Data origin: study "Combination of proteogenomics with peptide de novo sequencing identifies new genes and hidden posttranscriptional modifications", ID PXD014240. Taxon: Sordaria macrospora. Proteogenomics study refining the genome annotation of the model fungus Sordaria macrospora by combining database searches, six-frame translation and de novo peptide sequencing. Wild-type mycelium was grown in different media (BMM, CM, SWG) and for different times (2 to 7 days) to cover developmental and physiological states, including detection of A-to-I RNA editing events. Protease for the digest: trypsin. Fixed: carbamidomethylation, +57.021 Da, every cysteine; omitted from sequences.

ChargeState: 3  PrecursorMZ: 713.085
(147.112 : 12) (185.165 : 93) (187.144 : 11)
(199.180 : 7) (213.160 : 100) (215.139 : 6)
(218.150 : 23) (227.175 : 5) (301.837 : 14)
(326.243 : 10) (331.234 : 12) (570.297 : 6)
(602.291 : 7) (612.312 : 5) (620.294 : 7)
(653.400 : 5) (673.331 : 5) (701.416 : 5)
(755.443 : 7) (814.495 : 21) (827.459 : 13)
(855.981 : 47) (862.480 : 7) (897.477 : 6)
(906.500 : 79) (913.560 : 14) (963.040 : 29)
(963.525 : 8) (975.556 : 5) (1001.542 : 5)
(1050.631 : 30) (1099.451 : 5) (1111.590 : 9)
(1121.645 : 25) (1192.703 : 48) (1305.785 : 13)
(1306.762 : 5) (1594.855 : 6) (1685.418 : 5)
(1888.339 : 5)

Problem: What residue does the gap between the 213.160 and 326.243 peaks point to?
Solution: Gap: 113.083 | Match: leucine or isoleucine (L/I) | Residue mass: 113.084

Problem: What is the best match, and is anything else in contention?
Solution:
* VLLTGGSGFIAAHVLEQLLAK | 99%

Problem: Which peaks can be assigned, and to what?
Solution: 213.160: b2; 185.165: a2; 906.500: y18 2+; 1192.703: y11; 855.981: y17 2+; 1050.631: y9; 963.040: y19 2+; 218.150: y2; 814.495: y7; 913.560: y8; 1305.785: y12; 827.459: y16 2+; 147.112: y1; 331.234: y3; 187.144: int. LT-CO; 326.243: b3; 199.180: int. LL-CO; 755.443: y14 2+; 215.139: int. LT; 653.400: y12 2+; 227.175: int. LL; 701.416: y6

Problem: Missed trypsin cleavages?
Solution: Missed cleavages: none.

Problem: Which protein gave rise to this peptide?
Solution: NAD-dependent epimerase/dehydratase domain-containing protein (SMACR_04076, A0A8S8ZKU8), residues 4 to 24.